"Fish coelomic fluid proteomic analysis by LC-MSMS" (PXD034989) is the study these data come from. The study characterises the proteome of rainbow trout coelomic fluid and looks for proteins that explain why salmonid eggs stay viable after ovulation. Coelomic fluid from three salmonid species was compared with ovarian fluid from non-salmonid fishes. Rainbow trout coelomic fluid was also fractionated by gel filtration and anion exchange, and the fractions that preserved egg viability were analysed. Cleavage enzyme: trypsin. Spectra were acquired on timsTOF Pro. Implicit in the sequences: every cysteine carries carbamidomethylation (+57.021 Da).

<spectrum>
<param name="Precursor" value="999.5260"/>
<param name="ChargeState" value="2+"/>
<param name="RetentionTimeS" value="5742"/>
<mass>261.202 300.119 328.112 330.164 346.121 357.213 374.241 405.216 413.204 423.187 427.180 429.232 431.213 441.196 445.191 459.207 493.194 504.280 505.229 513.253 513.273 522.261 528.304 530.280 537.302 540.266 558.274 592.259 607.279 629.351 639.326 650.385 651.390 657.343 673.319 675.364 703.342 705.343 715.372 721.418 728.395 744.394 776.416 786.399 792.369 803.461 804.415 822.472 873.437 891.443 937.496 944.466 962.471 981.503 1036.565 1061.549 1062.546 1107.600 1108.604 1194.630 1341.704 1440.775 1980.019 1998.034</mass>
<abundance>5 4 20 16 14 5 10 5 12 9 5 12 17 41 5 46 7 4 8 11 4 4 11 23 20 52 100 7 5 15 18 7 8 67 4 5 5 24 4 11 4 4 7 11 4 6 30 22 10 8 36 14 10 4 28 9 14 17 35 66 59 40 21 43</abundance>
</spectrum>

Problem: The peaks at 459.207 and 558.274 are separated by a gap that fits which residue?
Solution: The residue mass of valine (V) is 99.068, which matches the gap of 99.067.

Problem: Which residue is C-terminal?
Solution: Lysine, symbol K.

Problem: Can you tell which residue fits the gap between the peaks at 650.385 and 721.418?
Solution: Between the peaks lies a gap of 71.033, matching alanine (A), for which the residue mass is 71.037.

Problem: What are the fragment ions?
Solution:
328.112  b3-H2O
330.164  ESL internal
346.121  b3
357.213  y3-NH3
374.241  y3
429.232  ESLV internal
431.213  a4
441.196  b4-H2O
459.207  b4
504.280  LYNL internal
530.280  a5
537.302  y4
540.266  b5-H2O
558.274  b5
629.351  a6
639.326  b6-H2O
650.385  y5
657.343  b6
721.418  y6
776.416  a7
786.399  b7-H2O
804.415  b7
822.472  y7
873.437  b8-H2O
891.443  b8
937.496  y8
944.466  b9-H2O
962.471  b9
1036.565  y9
1061.549  b10
1107.600  y10
1194.630  y11
1341.704  y12
1440.775  y13
1998.034  precursor

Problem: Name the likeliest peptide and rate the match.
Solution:
  EESLVVFSAVDTALYNLK (confidence 99%)

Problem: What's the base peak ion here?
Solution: m/z 558.274 is identified as b5, representing the first 5 residues (EESLV), charge 1+.

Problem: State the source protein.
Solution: Complement system-related protein C5-1 (A0A5Q2U831, Cyprinus carpio), residues 599 to 616 (not unique: other genes encoding it, 10).

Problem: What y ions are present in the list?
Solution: y3, y4, y5, y6, y7, y8, y9, y10, y11, y12 and y13.